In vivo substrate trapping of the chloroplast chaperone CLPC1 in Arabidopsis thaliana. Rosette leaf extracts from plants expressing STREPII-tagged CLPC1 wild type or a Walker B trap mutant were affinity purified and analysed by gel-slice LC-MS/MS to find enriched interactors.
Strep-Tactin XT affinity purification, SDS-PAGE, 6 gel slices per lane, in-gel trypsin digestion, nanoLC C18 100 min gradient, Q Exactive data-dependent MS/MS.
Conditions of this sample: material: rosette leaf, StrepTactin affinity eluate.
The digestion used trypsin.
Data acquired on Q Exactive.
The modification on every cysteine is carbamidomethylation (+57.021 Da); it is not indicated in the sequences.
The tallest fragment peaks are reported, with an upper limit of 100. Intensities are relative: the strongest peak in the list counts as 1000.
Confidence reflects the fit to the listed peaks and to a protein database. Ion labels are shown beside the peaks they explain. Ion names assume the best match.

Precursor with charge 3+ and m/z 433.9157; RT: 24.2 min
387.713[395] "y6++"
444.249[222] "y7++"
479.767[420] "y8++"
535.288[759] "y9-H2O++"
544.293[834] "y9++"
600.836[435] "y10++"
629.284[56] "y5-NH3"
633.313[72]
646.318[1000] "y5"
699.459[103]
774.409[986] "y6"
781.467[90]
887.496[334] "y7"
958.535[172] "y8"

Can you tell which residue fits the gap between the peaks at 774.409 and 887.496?
Gap: 113.087 | Match: leucine or isoleucine (L/I) | Residue mass: 113.084

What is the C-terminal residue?
Arginine [R].

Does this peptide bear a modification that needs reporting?
No, none to report.

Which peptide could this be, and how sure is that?
VIEAIKNELDR
Chance of being right: 0.99
Close rivals: none

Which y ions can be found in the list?
y5, y6, y7, y8, y9 and y10.

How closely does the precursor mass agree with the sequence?
Calculated m/z 433.9137 implies an error of +4.5 ppm.